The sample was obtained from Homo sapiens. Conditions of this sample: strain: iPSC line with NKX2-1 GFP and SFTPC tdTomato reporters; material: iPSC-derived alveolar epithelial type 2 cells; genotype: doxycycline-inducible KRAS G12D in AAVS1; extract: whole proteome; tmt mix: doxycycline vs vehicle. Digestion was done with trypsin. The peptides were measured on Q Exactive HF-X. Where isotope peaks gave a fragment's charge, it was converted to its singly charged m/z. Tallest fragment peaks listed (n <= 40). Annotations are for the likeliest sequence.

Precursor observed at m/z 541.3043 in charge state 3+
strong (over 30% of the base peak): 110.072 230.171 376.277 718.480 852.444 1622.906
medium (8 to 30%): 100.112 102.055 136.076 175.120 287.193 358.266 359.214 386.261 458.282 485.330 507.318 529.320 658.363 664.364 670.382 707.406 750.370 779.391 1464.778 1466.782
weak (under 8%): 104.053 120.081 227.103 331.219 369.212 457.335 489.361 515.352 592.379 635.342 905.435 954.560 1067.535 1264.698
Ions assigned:
175.120 y1 +R
718.480 y4 +SVK(tmt)
359.214 b1 +(tmt)-E
458.282 b2 +V
529.320 b3 +A
658.363 b4 +E
515.352 y2-NH3
331.219 a1
102.055 E immonium
104.053 M immonium
230.171 tag ion
Best candidate: (tmt)-EVAEMDSVK(tmt)R
Assignment confidence: 99%
Calculated monoisotopic mass: 1620.8911 Da
Error: -0.0 ppm
Share of listed intensity explained: 29%
Backbone bonds with an ion: 6 of 9
Order not shown by the fragments: M5-D6, S7-K9